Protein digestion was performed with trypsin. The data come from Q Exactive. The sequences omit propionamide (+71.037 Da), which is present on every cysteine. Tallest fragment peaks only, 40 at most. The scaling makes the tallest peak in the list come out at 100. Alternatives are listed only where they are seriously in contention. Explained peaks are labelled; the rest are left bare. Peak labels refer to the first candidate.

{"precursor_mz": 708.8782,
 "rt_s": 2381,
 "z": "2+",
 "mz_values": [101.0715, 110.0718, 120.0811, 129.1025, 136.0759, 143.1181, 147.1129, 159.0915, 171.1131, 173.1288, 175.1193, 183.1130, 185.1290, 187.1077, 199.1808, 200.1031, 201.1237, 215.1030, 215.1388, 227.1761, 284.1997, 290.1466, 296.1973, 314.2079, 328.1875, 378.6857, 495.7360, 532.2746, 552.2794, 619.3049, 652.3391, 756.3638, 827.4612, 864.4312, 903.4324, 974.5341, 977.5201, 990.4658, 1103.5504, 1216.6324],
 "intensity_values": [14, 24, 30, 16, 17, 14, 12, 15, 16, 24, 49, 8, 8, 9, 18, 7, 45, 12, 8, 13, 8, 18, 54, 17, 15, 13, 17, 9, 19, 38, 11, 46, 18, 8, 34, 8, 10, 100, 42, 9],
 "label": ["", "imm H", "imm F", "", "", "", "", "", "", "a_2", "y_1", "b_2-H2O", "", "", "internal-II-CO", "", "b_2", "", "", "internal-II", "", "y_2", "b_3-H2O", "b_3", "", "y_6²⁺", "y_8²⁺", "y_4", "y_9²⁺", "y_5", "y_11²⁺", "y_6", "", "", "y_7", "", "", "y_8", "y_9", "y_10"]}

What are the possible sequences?
LSIISFHSLEDR, very strong

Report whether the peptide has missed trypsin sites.
Missed cleavages: none.